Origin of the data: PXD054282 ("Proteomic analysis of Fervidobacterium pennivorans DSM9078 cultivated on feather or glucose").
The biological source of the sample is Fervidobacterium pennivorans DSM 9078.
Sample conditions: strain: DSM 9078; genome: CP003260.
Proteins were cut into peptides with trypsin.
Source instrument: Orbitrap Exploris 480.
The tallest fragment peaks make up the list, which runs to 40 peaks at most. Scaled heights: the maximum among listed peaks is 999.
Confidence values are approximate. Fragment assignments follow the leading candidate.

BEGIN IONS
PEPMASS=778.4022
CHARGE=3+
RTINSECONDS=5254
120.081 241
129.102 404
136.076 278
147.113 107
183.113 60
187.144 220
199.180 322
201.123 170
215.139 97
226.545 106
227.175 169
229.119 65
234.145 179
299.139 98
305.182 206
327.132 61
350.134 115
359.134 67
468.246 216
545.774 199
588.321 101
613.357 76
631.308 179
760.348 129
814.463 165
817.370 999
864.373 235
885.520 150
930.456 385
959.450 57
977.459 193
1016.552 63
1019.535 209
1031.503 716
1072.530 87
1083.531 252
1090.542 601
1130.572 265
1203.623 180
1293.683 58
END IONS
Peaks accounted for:
147.113: y1
234.145: y2
305.182: y3
468.246: y4
631.308: y5
760.348: y6
817.370: y7
930.456: y8
1031.503: y9
1130.572: y10
227.175: b2
613.357: b5
1090.542: b10
545.774: b10²⁺
1203.623: b11
129.102: y1-H2O
1072.530: b10-H2O
199.180: a2
183.113: int VT-H2O
187.144: int TL-CO
201.123: int VT
215.139: int TL
229.119: int DI
299.139: int YY-CO
327.132: int YY
350.134: int GEY
120.081: immonium F
136.076: immonium Y
Candidate peptides:
1) ILKEEGFGTDIVTLGEYYASK: 0.99
Modifications: none | Elemental formula: C107H165N23O35 | Monoisotopic mass: 2332.1838 Da | Precursor mass error: +0.4 ppm | Cleavages seen: 13 of 20 | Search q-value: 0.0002 | Protein's organism: Fervidobacterium pennivorans | Neutral mass: 2332.185 Da | Residues the ladder does not order: K3-E5, G6-D10